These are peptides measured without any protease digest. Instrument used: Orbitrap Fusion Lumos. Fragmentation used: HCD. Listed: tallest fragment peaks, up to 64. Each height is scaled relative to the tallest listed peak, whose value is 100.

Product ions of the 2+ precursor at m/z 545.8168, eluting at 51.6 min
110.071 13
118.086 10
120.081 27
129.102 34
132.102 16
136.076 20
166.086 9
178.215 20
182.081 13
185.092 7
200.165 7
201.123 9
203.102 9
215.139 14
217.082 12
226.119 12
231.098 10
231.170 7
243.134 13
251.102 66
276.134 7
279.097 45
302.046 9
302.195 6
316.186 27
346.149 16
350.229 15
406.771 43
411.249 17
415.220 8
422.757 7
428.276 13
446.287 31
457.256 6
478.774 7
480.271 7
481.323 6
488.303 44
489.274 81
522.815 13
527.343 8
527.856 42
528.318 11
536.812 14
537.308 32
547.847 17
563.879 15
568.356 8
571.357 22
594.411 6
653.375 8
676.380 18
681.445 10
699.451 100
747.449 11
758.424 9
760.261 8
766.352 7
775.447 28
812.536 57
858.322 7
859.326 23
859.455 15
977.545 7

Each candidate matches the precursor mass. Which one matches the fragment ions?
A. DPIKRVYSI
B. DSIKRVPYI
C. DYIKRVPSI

C, sequence DYIKRVPSI. Match counts for b and y ions: 3 for A, 3 for B and 12 for C.

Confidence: confident
Fragment assignments:
mz,ion
132.102,y1
136.076,Y immonium
185.092,int PS
201.123,y2-H2O
251.102,a2
279.097,b2
316.186,y3
350.229,y6^2
406.771,y7^2
480.271,b8^2
481.323,int KRVP
488.303,y8^2
536.812,precursor-H2O^2
537.308,precursor-NH3^2
571.357,y5
676.380,b5
681.445,y6-H2O
699.451,y6
747.449,a6
758.424,b6-NH3
775.447,b6
812.536,y7